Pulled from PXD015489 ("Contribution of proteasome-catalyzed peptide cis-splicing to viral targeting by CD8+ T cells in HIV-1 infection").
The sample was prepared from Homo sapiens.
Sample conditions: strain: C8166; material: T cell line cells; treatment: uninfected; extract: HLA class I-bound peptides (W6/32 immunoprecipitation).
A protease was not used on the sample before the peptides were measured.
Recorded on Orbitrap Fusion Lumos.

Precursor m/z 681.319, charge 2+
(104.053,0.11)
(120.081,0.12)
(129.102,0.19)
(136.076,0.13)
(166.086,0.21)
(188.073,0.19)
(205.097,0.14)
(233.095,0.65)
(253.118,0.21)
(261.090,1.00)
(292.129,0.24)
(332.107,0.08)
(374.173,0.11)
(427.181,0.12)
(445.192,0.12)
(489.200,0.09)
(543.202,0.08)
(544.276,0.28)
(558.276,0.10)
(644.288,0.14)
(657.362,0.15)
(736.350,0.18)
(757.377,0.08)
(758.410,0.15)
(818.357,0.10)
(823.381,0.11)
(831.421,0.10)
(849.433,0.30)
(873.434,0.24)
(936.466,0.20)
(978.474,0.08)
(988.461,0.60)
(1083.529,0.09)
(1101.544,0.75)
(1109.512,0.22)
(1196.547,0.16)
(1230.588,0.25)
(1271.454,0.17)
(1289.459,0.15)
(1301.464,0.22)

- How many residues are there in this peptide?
  It contains 11 residues.

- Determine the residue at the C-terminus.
  F, phenylalanine.

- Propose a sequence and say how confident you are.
  1. MELDDTLKYSF | confident

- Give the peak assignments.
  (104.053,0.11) [immonium M]
(120.081,0.12) [immonium F]
(129.102,0.19) [n/a]
(136.076,0.13) [immonium Y]
(166.086,0.21) [y1]
(188.073,0.19) [n/a]
(205.097,0.14) [n/a]
(233.095,0.65) [a2]
(253.118,0.21) [y2]
(261.090,1.00) [b2]
(292.129,0.24) [n/a]
(332.107,0.08) [int DDT]
(374.173,0.11) [b3]
(427.181,0.12) [n/a]
(445.192,0.12) [int LDDT]
(489.200,0.09) [b4]
(543.202,0.08) [n/a]
(544.276,0.28) [y4]
(558.276,0.10) [n/a]
(644.288,0.14) [n/a]
(657.362,0.15) [y5]
(736.350,0.18) [n/a]
(757.377,0.08) [n/a]
(758.410,0.15) [y6]
(818.357,0.10) [b7]
(823.381,0.11) [n/a]
(831.421,0.10) [n/a]
(849.433,0.30) [n/a]
(873.434,0.24) [y7]
(936.466,0.20) [n/a]
(978.474,0.08) [n/a]
(988.461,0.60) [y8]
(1083.529,0.09) [y9-18]
(1101.544,0.75) [y9]
(1109.512,0.22) [b9]
(1196.547,0.16) [b10]
(1230.588,0.25) [y10]
(1271.454,0.17) [n/a]
(1289.459,0.15) [n/a]
(1301.464,0.22) [n/a]

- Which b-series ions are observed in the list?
  b2, b3, b4, b7, b9 and b10.